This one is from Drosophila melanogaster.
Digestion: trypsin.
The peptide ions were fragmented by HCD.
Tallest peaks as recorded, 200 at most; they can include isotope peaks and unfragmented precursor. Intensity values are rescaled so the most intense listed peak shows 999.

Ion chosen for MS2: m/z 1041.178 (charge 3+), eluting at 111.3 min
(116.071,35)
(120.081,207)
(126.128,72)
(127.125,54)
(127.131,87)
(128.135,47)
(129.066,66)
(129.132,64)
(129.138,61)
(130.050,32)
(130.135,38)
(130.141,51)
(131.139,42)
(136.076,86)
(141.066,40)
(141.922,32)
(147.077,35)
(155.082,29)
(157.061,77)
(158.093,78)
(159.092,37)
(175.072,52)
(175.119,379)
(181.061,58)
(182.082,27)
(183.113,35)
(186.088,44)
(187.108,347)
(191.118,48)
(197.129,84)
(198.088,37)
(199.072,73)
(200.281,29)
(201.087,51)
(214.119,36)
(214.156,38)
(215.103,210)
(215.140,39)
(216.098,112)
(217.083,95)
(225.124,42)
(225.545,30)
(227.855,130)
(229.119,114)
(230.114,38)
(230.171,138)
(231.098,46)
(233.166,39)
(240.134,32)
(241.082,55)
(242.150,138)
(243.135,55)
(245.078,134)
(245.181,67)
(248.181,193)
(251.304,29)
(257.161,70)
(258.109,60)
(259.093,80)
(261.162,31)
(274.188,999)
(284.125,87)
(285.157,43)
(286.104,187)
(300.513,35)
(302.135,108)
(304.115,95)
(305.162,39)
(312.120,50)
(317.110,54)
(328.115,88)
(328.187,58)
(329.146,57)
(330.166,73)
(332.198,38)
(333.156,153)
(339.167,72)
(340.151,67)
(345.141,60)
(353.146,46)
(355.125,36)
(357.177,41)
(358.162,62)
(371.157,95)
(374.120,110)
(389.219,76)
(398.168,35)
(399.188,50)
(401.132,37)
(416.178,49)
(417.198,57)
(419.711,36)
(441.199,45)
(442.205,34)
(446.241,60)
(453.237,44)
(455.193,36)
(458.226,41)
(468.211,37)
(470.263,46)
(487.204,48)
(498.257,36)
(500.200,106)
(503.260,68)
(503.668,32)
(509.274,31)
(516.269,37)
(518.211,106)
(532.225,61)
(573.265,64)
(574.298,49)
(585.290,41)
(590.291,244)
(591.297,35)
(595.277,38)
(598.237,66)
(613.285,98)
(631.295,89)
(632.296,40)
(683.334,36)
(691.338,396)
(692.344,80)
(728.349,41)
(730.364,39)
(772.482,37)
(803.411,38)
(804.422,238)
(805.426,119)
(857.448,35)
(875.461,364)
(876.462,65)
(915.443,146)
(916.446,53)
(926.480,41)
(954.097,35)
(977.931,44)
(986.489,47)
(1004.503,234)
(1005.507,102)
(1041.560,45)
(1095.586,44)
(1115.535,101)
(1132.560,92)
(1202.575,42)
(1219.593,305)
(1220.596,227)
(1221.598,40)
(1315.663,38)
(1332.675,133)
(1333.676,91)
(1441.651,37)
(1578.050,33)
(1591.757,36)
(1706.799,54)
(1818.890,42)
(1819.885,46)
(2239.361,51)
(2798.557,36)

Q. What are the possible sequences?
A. DVSSELVNAFLQLDEEISQEALTSNDVR, 99%

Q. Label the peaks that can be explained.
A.
274.188	y(2)
691.338	y(6)
175.119	y(1)
875.461	y(8)
187.108	a(2)
1219.593	y(11)
590.291	y(5)
804.422	y(7)
1004.503	y(9)
1220.596	y(11) iso1
215.103	b(2)
120.081	F immonium
286.104	int SSE-H2O
333.156	int NAF
915.443	b(9)
242.150	int LQ
245.078	int DE
1332.675	y(12)
805.426	y(7) iso1
229.119	int LD
216.098	int SQ
374.120	int DEE
302.135	b(3)
500.200	b(5)-H2O
518.211	b(5)
1005.507	y(9) iso1
1115.535	y(10)-NH3
613.285	b(6)-H2O
304.115	int SSE
371.157	b(4)-H2O
217.083	int SE
1132.560	y(10)
1333.676	y(12) iso1
631.295	b(6)
284.125	b(3)-H2O
127.131	tag reporter
197.129	int LT-H2O
259.093	int EE
692.344	y(6) iso1
158.093	y(1)-NH3
157.061	int SS-H2O
389.219	y(3)
330.166	int SEL
199.072	int SE-H2O
126.128	tag reporter
257.161	y(2)-NH3
503.260	y(4)
340.151	int LDE-H2O
876.462	y(8) iso1
129.132	tag reporter
573.265	y(5)-NH3
358.162	int LDE
129.138	tag reporter
446.241	int NAFL
345.141	int SQE
258.109	int QE
329.146	int QEA
417.198	int SSEL
243.135	int EL
241.082	int EE-H2O
317.110	int SND
127.125	tag reporter
916.446	b(9) iso1
175.072	int SS
130.141	tag reporter
201.087	int EA
416.178	int SQEA
487.204	int LDEE
986.489	y(9)-H2O
128.135	tag reporter
470.263	int LQLD
231.098	int EE-CO
1819.885	y(16) iso1
186.088	int NA
285.157	int VNA
1818.890	y(16)
131.139	tag reporter
1202.575	y(11)-NH3
225.124	int EL-H2O
357.177	int QLD
458.226	int EISQ
1221.598	y(11) iso2
632.296	b(6) iso1
233.166	int FL-CO
215.140	int LT
730.364	b(7)
1315.663	y(12)-NH3
214.156	int LQ-CO
332.198	int AFL
130.135	tag reporter
230.114	int QE-CO
198.088	int SQ-H2O
214.119	int VN
147.077	int SS-CO
857.448	y(8)-H2O
591.297	y(5) iso1
261.162	int FL

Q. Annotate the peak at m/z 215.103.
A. m/z 215.103 is identified as b(2), representing the first 2 residues (DV), charge 1+.

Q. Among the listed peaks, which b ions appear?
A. b2, b3, b5, b6, b7 and b9.

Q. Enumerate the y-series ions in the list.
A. y1, y2, y3, y4, y5, y6, y7, y8, y9, y10, y11, y12 and y16.

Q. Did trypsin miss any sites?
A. No site was missed.